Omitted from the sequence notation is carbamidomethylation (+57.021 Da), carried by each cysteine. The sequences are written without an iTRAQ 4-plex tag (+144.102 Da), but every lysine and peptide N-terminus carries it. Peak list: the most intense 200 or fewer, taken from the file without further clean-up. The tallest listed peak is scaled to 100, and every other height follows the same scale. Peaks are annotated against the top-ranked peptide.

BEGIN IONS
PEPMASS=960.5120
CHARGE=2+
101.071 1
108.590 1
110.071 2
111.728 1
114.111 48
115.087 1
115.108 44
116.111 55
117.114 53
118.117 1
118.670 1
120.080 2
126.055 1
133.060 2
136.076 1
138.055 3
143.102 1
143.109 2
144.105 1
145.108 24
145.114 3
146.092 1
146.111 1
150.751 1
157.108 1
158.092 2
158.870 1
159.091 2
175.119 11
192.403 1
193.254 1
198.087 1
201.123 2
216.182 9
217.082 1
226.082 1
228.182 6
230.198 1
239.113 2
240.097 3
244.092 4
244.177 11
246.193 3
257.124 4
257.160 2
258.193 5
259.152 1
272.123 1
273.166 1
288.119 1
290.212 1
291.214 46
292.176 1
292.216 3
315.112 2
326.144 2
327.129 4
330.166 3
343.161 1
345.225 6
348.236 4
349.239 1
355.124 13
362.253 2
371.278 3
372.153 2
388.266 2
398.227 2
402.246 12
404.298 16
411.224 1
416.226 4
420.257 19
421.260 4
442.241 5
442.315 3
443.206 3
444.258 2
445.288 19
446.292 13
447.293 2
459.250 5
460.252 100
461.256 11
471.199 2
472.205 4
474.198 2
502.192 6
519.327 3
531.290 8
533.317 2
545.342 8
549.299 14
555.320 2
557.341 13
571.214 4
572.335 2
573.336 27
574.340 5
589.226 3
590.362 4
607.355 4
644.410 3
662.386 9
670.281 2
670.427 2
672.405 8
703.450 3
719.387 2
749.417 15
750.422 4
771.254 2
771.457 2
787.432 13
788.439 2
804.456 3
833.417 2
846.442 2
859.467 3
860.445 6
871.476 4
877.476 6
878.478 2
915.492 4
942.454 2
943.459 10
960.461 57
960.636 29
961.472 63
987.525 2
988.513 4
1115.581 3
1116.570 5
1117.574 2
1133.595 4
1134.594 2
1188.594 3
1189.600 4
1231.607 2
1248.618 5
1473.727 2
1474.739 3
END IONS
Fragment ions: 101.071: imm Q, 114.111: reporter ion, 115.108: reporter ion, 116.111: reporter ion, 117.114: reporter ion, 118.117: reporter ion isotope, 145.108: tag ion, 146.111: tag ion isotope, 201.123: internal SL, 216.182: a1+, 217.082: internal TD, 244.092: internal N[Deamidated]Q, 244.177: b1+, 257.124: internal QQ, 291.214: y1+, 292.216: y1+ isotope, 330.166: internal TDL, 343.161: internal VN[Deamidated]Q, 345.225: b2+, 372.153: internal N[Deamidated]QQ, 402.246: y2-H2O+, 420.257: y2+, 421.260: y2+ isotope, 442.241: b3-H2O+, 460.252: b3+, 461.256: b3+ isotope, 531.290: y3-H2O+, 545.342: a4+, 549.299: y3+, 555.320: b4-H2O+, 573.336: b4+, 574.340: b4+ isotope, 644.410: a5+, 662.386: y4+, 672.405: b5+, 749.417: y5+, 750.422: y5+ isotope, 787.432: b6+, 788.439: b6+ isotope, 859.467: y6-H2O+, 860.445: y6-NH3+, 877.476: y6+, 878.478: y6+ isotope, 915.492: b7+, 987.525: y7-H2O+, 988.513: y7-NH3+, 1115.581: y8-H2O+, 1116.570: y8-NH3+, 1117.574: y8-NH3+ isotope, 1133.595: y8+, 1134.594: y8+ isotope, 1248.618: y9+
Candidate: VTDLVN[Deamidated]QQQSLEEK
Reliability: 0.99
Chemical formula: C76[13C]6H138N20[15N]2O30
Monoisotopic mass: 1919.0091 Da
Backbone bonds with an ion: 13 of 13
Species: Mus musculus
Residues the ladder does not order: none

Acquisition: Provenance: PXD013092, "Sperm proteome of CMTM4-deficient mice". Organism(s): Mus musculus. Experimental condition: material: sperm; itraq mix: Cmtm4 knockout and wild type. Peptides were produced with trypsin as the protease. Spectra were acquired on Q Exactive.